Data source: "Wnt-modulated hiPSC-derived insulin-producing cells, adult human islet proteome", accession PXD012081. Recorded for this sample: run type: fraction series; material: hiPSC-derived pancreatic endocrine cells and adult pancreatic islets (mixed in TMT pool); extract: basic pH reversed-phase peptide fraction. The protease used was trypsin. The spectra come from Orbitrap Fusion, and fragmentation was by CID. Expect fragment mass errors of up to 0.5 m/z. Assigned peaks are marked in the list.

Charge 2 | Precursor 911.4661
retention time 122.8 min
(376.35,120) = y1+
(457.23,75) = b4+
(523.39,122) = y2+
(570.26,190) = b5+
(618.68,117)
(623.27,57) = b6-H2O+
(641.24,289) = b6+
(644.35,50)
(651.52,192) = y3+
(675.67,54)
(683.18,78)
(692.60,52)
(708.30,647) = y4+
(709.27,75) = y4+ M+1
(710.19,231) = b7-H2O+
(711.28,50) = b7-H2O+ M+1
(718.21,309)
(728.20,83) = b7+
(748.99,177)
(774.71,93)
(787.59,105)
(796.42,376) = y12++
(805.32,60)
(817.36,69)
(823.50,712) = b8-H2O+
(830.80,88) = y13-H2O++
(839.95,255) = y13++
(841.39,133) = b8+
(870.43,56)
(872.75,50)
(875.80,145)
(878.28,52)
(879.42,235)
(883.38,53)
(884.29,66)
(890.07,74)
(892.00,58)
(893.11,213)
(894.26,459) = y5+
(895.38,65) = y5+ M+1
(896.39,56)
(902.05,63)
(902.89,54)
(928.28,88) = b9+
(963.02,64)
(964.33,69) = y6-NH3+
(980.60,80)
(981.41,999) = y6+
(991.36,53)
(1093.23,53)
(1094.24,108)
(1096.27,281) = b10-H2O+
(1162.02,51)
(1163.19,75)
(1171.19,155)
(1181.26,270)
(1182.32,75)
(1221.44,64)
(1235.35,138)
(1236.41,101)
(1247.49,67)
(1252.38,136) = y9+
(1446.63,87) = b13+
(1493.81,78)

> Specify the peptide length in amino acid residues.
Residues: 14.

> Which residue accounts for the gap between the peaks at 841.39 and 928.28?
The match is serine (S): gap 86.89, residue mass 87.03.

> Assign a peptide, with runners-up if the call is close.
* [+42.0106]-TSPEIASLSWGQM[+15.9949]K[+229.1629] [confident]

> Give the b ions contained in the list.
b4, b5, b6, b7, b8, b9 and b13.

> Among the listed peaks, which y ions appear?
y1, y2, y3, y4, y5, y6, y9, y12 and y13.